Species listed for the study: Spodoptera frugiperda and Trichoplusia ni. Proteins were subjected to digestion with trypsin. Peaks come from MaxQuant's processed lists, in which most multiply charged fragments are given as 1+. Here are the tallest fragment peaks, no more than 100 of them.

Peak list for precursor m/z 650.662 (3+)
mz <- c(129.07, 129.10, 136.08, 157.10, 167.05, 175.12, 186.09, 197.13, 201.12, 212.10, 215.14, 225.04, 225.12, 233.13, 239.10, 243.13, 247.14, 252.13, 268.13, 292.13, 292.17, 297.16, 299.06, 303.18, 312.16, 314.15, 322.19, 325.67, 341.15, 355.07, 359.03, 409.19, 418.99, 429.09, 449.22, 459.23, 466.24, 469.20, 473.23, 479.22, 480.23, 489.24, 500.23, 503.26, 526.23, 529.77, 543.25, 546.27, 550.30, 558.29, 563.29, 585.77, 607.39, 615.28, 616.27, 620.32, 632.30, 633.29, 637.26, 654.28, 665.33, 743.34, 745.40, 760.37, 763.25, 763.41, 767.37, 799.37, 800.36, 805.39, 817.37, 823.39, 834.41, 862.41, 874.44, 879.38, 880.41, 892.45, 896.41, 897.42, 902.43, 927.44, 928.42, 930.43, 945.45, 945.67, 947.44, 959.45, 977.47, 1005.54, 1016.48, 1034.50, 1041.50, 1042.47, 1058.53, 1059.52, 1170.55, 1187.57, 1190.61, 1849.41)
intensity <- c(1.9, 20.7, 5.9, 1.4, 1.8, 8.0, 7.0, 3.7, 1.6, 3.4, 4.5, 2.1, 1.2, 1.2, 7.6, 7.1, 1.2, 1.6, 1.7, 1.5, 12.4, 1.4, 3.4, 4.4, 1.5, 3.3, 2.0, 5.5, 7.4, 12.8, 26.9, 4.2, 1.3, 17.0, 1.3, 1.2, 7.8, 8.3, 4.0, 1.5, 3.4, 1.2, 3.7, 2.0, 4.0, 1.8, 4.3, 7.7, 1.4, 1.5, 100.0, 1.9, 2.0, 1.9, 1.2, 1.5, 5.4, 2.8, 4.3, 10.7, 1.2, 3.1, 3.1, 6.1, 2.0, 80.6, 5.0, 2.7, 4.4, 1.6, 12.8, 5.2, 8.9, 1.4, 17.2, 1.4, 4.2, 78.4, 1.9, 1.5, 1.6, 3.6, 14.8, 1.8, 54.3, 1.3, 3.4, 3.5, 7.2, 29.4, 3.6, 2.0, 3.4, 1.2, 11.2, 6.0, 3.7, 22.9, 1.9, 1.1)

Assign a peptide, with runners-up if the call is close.
- KYPNEQGQIELSPYQR, confident

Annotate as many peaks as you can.
136.08 imm Y, 175.12 y1, 186.09 int QG, 201.12 int LS, 212.10 int PN, 215.14 int IE-28, 225.12 int IE-18, 243.13 int IE, 252.13 b4^2, 292.13 int YQ, 292.17 b2, 303.18 y2, 314.15 int QGQ, 325.67 y5^2, 341.15 int PNE, 409.19 b7^2, 449.22 y3-17, 466.24 y3, 469.20 int PNEQ, 473.23 b8^2, 503.26 b4, 526.23 int PNEQG, 529.77 b9^2, 546.27 y4-17, 563.29 y4, 585.77 b10-17^2, 615.28 b5-17, 632.30 b5, 633.29 y5-17, 654.28 int PNEQGQ, 743.34 b6-17, 745.40 y6-18, 760.37 b6, 763.41 y6, 799.37 b7-18, 800.36 b7-17, 817.37 b7, 874.44 y7-18, 892.45 y7, 902.43 y15-18^2, 927.44 b8-18, 928.42 b8-17, 945.45 b8, 1005.54 y8, 1041.50 b9-17, 1058.53 b9, 1170.55 b10-17, 1187.57 b10, 1190.61 y10

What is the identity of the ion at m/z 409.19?
The annotation at m/z 409.19 is b7^2, which stands for the first 7 residues (KYPNEQG), charge 2+.

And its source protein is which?
Protein hunchback (SFRICE_002379, A0A2H1VWM7, Spodoptera frugiperda), residues 157 to 172 (not unique: other genes encoding it, 3).

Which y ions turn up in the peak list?
y1, y2, y3, y4, y5, y6, y7, y8 and y10.